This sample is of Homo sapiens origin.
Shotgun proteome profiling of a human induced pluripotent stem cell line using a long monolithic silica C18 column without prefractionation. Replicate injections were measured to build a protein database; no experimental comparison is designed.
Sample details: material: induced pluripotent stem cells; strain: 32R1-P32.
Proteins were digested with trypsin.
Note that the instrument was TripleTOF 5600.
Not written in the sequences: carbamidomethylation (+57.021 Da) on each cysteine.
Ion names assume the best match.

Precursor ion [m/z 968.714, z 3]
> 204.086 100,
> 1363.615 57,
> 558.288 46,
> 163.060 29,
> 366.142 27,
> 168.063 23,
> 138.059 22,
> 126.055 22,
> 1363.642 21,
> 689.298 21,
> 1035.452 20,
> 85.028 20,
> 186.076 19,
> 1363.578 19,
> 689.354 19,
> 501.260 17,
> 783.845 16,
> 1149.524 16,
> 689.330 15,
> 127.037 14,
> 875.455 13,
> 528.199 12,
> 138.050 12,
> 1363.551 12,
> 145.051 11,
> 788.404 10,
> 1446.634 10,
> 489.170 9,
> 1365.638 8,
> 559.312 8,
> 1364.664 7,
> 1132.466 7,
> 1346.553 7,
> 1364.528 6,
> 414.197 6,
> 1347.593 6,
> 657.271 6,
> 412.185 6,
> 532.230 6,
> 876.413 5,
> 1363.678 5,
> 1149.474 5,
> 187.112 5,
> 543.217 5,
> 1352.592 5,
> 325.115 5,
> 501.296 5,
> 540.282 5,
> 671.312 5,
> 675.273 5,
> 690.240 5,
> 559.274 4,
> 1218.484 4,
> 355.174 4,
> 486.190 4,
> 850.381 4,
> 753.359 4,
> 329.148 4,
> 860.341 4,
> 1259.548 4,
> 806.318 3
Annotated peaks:
m/z 501.260: y4
m/z 558.288: y5 +G
m/z 689.330: y6 +M
m/z 788.404: y7 +V
m/z 1035.452: y9 +CS
m/z 1149.524: y10 +N
m/z 329.148: b3 +DVN
m/z 489.170: b4 +C
m/z 675.273: b6 +SV
m/z 806.318: b7 +M
m/z 540.282: y5-H2O
m/z 671.312: y6-H2O
m/z 1132.466: y10-NH3
m/z 657.271: b6-H2O
m/z 168.063: HexNAc-2H2O
m/z 186.076: HexNAc-H2O
m/z 204.086: HexNAc
m/z 366.142: HexHexNAc
m/z 528.199: Hex2HexNAc
m/z 783.845: Y1(2+)
m/z 1363.615: Y0
m/z 412.185: int. GPQE
Matches:
#1 DVN(+1540.53)CSVMGPQEK (confidence 90%)
Formula: C112H186N18O66S2 | Cleavages seen: 7 of 11 | From protein: Dipeptidyl peptidase 1 (CTSC, P53634) | Species: Homo sapiens